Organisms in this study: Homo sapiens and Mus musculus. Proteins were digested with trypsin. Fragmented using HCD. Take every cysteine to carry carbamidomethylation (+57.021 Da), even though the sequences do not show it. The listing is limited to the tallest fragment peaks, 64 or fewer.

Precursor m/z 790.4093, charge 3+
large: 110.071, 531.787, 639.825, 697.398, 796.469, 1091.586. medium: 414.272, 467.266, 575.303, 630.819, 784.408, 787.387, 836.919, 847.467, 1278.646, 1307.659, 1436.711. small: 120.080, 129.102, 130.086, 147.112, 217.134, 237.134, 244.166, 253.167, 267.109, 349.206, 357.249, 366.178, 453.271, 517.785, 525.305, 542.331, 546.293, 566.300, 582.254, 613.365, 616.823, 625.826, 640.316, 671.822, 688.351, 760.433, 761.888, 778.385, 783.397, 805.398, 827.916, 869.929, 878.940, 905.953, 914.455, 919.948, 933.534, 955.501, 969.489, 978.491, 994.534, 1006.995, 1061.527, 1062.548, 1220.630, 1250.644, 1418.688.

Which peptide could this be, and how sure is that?
IRGAALDVHESEPFSFAQGPLK 99%

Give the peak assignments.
[(1091.586, "y10"), (697.398, "b7"), (796.469, "b8"), (531.787, "b10²⁺"), (110.071, "H immonium"), (639.825, "b12²⁺"), (467.266, "b9²⁺"), (1307.659, "y12"), (575.303, "b11²⁺"), (630.819, "b12-H2O²⁺"), (1436.711, "y13"), (787.387, "y14²⁺"), (784.408, "prec-H2O³⁺"), (847.467, "y8"), (836.919, "y15²⁺"), (1278.646, "b12"), (414.272, "y4"), (566.300, "b11-H2O²⁺"), (969.489, "b18-H2O²⁺"), (994.534, "y9"), (147.112, "y1"), (1220.630, "y11"), (237.134, "int. VH"), (933.534, "b9"), (760.433, "y7"), (613.365, "y6"), (546.293, "y10²⁺"), (914.455, "b17²⁺"), (869.929, "b16-H2O²⁺"), (129.102, "y1-H2O"), (357.249, "y3"), (805.398, "b15²⁺"), (1006.995, "b19²⁺"), (366.178, "int. VHE"), (120.080, "F immonium"), (542.331, "y5"), (761.888, "b14²⁺"), (688.351, "b13²⁺"), (253.167, "b2-NH3"), (525.305, "y5-NH3"), (978.491, "b18²⁺"), (878.940, "b16²⁺"), (1418.688, "y13-H2O"), (267.109, "int. HE"), (130.086, "y1-NH3"), (827.916, "y15-H2O²⁺"), (778.385, "y14-H2O²⁺"), (349.206, "b7²⁺"), (1250.644, "a12")]

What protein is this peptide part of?
C-terminal-binding protein 2 (CTBP2, P56545, Homo sapiens), residues 290 to 311; the same sequence is also encoded elsewhere (other genes: 1).